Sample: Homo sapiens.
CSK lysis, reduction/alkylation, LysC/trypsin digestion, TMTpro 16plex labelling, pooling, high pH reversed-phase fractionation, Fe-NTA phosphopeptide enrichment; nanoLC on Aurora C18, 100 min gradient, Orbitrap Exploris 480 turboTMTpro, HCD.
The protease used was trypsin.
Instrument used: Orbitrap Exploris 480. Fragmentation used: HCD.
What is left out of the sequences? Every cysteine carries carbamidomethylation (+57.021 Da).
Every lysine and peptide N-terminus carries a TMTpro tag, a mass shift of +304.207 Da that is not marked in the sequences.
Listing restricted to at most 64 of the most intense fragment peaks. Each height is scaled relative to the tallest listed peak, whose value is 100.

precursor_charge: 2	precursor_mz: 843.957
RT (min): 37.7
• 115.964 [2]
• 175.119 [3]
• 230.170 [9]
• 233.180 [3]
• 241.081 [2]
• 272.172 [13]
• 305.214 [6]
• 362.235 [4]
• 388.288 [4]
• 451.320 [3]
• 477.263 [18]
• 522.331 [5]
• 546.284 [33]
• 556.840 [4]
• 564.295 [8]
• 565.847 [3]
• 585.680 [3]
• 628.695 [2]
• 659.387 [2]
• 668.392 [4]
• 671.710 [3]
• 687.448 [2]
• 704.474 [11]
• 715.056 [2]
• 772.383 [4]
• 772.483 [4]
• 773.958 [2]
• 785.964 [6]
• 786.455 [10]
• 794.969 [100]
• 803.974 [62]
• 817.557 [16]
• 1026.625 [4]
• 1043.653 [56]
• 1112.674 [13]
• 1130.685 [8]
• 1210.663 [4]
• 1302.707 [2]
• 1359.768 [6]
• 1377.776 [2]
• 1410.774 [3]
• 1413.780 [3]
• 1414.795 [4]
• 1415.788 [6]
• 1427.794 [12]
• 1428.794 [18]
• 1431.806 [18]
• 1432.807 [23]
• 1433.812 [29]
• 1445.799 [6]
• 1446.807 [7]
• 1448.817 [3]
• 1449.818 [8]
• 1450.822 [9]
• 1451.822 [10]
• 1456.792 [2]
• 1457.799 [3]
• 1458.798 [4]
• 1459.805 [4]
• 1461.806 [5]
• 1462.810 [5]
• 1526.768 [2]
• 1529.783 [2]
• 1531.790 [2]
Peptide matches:
- GDS(ph)PELKPR	almost certain, 99%
Modified residues: phosphorylation on S3
Chemical formula: C58[13C]14H122N15[15N]4O24P
Matched intensity: 46%
Observed mass: 1685.899 Da
Annotation: y1 = 175.119, y2 = 272.172, whole tag = 305.214, b1 = 362.235, b2 = 477.263, y6++ = 522.331, b3-H3PO4 = 546.284, y7-H3PO4++ = 556.840, b7-H3PO4++ = 659.387, y3-NH3 = 687.448, y3 = 704.474, b5-H3PO4 = 772.383, parent-H3PO4++ = 794.969, y4 = 817.557, y6-NH3 = 1026.625, y6 = 1043.653, y7-H3PO4 = 1112.674